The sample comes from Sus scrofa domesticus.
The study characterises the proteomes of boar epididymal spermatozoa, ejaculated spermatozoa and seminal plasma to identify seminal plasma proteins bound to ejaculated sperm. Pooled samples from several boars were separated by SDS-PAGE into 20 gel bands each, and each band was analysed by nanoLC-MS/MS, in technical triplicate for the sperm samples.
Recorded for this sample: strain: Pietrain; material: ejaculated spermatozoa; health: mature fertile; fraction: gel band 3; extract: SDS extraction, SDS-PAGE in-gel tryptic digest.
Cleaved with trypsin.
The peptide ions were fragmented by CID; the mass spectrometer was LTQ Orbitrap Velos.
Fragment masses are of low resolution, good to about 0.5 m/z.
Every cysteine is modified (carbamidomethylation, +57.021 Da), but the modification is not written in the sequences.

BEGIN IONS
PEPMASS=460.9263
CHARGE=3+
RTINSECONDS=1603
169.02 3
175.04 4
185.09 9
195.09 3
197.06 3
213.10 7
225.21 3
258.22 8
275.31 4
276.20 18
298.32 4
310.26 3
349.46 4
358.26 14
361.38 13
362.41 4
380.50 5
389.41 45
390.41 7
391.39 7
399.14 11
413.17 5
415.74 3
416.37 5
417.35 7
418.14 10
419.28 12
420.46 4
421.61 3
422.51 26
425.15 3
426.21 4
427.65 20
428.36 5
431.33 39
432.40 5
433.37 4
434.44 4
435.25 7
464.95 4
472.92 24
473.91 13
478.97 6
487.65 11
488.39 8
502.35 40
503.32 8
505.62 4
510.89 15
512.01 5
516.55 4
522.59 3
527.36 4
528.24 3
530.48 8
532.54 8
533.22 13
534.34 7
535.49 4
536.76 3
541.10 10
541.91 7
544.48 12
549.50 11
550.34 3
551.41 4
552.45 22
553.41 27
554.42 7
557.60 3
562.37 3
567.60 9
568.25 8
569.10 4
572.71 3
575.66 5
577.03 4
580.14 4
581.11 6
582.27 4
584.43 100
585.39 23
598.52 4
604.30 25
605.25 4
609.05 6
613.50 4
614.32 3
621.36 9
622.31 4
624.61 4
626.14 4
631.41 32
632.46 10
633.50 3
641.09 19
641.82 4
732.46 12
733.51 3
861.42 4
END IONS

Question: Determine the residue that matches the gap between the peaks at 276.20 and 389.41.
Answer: Here the gap is 113.21, a match for leucine or isoleucine (L/I) with its residue mass of 113.08.

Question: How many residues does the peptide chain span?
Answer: Residues: 12.

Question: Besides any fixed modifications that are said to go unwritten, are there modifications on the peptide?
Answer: No modification to report.

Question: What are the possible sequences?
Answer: EGLHNAKEILTR [very high, 99%]

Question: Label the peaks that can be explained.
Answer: {"y(3)": 389.41, "y(4)": 502.35, "b(8)-H2O++": 431.33, "y(5)": 631.41, "b(10)++": 553.41, "b(11)++ or b(6)-H2O": 604.30, "y(8)++": 472.92, "y(2)": 276.20, "y(9)+++": 361.38, "b(4)-H2O": 419.28, "b(7)-H2O": 732.46, "b(10)-H2O++": 544.48, "y(10)+++": 399.14, "y(5) isotope": 632.46, "y(11)+++": 418.14, "y(4) isotope": 503.32, "y(3) isotope": 390.41, "b(4)-H2O isotope": 420.46, "b(5)": 551.41, "b(7)-H2O isotope": 733.51}

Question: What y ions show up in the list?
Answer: y2, y3, y4, y5, y8, y9, y10 and y11.

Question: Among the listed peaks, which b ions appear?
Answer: b5 and b10.

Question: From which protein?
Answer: Hexokinase-2 (HKDC1, A0A8D0YV73), residues 347 to 358; the same sequence is also encoded elsewhere (other genes: 12).

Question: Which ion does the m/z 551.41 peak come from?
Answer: At m/z 551.41: b(5), corresponding to the first 5 residues (EGLHN), charge 1+.